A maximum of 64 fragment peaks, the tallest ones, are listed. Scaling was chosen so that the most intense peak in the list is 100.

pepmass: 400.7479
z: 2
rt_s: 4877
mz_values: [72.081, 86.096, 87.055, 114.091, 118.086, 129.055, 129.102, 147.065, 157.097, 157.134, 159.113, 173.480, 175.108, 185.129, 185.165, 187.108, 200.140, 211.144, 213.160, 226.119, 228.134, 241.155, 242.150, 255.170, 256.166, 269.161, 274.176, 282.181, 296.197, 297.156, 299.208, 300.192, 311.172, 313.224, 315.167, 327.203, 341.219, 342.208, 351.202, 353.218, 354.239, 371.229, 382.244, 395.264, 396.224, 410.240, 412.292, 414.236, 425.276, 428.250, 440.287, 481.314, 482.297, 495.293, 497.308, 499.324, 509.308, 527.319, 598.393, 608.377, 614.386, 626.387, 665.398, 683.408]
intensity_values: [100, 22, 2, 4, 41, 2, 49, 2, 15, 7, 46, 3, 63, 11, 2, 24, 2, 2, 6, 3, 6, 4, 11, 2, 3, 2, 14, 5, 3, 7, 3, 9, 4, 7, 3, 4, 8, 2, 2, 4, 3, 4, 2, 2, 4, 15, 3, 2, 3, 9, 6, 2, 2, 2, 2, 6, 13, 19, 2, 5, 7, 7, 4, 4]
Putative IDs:
#1 SVLAGVVGV - high
Chemical formula: C36H65N9O11 | Source protein: Guanylate cyclase soluble subunit alpha-2 (GUCY1A2, P33402) | Observed mass: 799.481 Da
Fragment ions: {"imm(V)": 72.081, "imm(L/I)": 86.096, "y1": 118.086, "y2-H2O": 157.097, "internal LA-CO": 157.134, "a2": 159.113, "y2": 175.108, "internal LA": 185.129, "internal VL-CO": 185.165, "b2": 187.108, "internal VL": 213.160, "internal AGV": 228.134, "internal LAG": 242.150, "y3-H2O": 256.166, "y3": 274.176, "b3-H2O": 282.181, "b3": 300.192, "internal AGVV": 327.203, "internal VLAG": 341.219, "b4-H2O": 353.218, "b4": 371.229, "b5-H2O": 410.240, "b5": 428.250, "a6": 499.324, "b6-H2O": 509.308, "b6": 527.319, "a7": 598.393, "b7-H2O": 608.377, "y7": 614.386, "b7": 626.387, "b8-H2O": 665.398, "b8": 683.408}

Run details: Organism: Homo sapiens. The sample: run type: fraction series; strain: SK-N-MC expressing HLA-A*02:01; material: cells; health: Ewing sarcoma; treatment: interferon gamma; dose: 100 IU/mL; time: 24 h; extract: HLA class I peptides (bb7.2 immunoprecipitation); fraction: 2. No protease was added before measurement. Precursors were fragmented using HCD; instrument: Orbitrap Fusion.